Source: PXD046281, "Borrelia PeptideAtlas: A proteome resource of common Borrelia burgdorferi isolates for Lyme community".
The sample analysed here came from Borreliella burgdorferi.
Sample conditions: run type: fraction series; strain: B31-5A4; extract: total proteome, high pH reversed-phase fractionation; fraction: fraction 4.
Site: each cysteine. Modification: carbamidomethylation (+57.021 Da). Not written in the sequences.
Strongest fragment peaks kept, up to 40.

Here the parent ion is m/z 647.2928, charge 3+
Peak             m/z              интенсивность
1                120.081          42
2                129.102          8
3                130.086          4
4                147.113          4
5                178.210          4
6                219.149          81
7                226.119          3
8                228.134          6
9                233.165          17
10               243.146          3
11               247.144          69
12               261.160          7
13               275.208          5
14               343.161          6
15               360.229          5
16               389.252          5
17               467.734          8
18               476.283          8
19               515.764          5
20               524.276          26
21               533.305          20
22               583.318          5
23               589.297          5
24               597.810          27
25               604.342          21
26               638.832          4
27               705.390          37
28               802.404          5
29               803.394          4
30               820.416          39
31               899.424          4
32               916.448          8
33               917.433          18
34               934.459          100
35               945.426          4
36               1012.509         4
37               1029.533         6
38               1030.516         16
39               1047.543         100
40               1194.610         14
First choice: unidentified